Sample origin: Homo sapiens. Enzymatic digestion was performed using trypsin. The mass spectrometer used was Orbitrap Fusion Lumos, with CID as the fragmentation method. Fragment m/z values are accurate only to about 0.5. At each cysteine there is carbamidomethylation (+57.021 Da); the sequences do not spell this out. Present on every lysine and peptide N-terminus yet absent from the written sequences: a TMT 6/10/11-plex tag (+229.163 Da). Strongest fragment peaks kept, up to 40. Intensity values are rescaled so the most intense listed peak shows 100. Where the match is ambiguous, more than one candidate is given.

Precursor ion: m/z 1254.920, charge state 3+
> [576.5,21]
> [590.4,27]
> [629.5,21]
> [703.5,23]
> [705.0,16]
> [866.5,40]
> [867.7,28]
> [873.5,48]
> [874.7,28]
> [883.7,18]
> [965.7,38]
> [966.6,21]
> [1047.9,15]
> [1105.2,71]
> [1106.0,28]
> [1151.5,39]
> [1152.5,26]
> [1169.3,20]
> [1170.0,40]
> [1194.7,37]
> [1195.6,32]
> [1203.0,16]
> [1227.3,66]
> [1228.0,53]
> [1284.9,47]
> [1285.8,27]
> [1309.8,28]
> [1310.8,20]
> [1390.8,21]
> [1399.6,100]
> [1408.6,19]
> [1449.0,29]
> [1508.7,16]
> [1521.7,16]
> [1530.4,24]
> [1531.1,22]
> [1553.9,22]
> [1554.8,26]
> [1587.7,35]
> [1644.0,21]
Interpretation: RQDEDYDEQVEESLQ[Deamidated]DEDDNDVYILTK, 0.40; RQDEDYDEQ[Deamidated]VEESLQDEDDNDVYILTK, 0.30; RQ[Deamidated]DEDYDEQVEESLQDEDDNDVYILTK, 0.15
The peaks do not settle the modification site.
Neutral mass: 3761.738 Da
Fragment annotation under the best match: b21 2+ at 1399.6, b16 2+ at 1105.2, b18 2+ at 1227.3, b5 at 873.5, b19 2+ at 1284.9, y5 at 866.5, b17 2+ at 1170.0, b7 at 1151.5, y6 at 965.7, y8 at 1194.7, b24 2+ at 1587.7, y8 M+1 at 1195.6, b22 2+ at 1449.0, b5 M+1 at 874.7, y5 M+1 at 867.7, y9 at 1309.8, y3 at 590.4, b7 M+1 at 1152.5, y4 at 703.5, y11 at 1553.9, b23 2+ at 1531.1, b3 at 629.5, b7 2+ at 576.5, y6 M+1 at 966.6, b25 2+ at 1644.0, y9 M+1 at 1310.8, y18-H2O 2+ at 1169.3, b9 at 1408.6, b12 2+ at 883.7, b9 2+ at 705.0, b23-H2O 2+ at 1521.7, b15 2+ at 1047.9